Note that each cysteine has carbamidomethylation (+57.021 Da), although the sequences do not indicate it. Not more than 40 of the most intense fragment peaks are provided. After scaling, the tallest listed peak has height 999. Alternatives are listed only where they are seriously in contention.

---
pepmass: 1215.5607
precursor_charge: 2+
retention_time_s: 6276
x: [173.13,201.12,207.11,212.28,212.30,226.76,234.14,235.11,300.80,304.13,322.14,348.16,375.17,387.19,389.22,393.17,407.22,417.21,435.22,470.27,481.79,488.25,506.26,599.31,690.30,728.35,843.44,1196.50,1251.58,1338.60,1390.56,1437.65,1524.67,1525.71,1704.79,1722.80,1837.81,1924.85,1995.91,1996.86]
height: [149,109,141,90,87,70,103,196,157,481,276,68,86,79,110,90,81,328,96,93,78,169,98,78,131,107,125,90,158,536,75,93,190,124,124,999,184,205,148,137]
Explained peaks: internal SI-28 173.13, internal SI 201.12, a2 207.11, y2 234.14, b2 235.11, b3-18 304.13, b3 322.14, internal IASD 387.19, a4 407.22, b4-18 417.21, b4 435.22, y4 470.27, b5-18 488.25, b5 506.26, y5 599.31, b7-18 690.30, y6 728.35, y10 1251.58, y11 1338.60, y12 1437.65, y13 1524.67, y15-18 1704.79, y15 1722.80, y16 1837.81, y17 1924.85, y18 1995.91
Shortlist:
1. SFSIASDPTSVSSCYLEEHVSK 0.99
Modifications: only the fixed ones; Formula: C104H160N26O39S; Theoretical neutral mass: 2429.1057 Da; Precursor mass error: +0.5 ppm; Bond coverage: 14 of 21; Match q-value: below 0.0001; Species: Rattus norvegicus; Order not fixed by the main ion series: S1-F2, P8-T9, S13-L16, H19-V20, S21-K22

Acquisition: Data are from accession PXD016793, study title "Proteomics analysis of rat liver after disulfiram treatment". The material is from Rattus norvegicus. Peptides were generated by digestion with trypsin. MS2 spectra: HCD, acquired on Q Exactive.